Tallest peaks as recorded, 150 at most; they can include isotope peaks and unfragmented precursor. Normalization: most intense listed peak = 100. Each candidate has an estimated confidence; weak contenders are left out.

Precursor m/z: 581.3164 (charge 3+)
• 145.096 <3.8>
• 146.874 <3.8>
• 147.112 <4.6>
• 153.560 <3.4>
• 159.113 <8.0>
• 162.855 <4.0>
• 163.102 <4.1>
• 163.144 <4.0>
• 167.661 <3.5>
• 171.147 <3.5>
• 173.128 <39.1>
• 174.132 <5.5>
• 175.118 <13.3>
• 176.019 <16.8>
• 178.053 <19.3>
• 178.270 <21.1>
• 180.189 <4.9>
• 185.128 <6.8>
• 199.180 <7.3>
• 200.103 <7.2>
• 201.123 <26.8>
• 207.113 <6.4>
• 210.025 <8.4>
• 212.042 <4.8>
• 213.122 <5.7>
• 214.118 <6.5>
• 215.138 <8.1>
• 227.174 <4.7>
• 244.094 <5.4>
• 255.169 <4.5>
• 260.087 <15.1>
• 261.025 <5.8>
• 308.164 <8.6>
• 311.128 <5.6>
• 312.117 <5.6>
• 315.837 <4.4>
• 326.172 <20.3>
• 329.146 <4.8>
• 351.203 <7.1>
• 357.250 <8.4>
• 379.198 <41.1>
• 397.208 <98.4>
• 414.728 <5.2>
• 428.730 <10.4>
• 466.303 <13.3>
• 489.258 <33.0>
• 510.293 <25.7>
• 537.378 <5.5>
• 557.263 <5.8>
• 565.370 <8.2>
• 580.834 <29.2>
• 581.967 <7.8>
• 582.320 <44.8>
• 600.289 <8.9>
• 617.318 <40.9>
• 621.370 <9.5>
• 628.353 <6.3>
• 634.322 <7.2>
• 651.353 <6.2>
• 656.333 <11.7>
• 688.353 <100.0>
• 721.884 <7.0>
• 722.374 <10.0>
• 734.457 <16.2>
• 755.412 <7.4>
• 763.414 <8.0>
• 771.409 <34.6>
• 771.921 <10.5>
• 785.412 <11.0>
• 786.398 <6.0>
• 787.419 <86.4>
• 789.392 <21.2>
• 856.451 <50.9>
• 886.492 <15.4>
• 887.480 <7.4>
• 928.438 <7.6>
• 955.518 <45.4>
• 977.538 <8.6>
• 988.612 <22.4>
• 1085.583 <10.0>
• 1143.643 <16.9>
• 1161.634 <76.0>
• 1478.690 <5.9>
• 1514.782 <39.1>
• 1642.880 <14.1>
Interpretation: SLVNDKQAVVAQWQR (0.99)
Molecular formula: C76H124N24O23 | Precursor error: +0.1 ppm | Share of listed intensity explained: 47% | Order not shown by the fragments: S1-L2, N4-K6, W13-Q14
Matched peaks:
175.118,y(1)
489.258,y(3)
617.318,y(4)
688.353,y(5)
787.419,y(6)
886.492,y(7)
1085.583,y(9)
721.884,y(12)^2
771.409,y(13)^2
201.123,b(2)
785.412,b(7)
856.451,b(8)
428.730,b(8)^2
955.518,b(9)
600.289,y(4)-17
656.333,y(11)-17^2
397.208,b(4)-17
173.128,a(2)
200.103,internal QA
214.118,internal VN
329.146,internal VND
174.132,a(2) 13C

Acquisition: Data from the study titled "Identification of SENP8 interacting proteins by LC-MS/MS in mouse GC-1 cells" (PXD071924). The sample comes from Mus musculus. Sample conditions: strain: GC-1 spermatogonial cell line; material: cell lysate; extract: anti-Flag immunoprecipitation, in-gel digest. Proteolysis was carried out with trypsin. The mass spectrometer used for acquisition was Orbitrap Fusion Lumos. These are deconvoluted peaks, so an ion of higher charge, the precursor included, can appear at its 1+ m/z.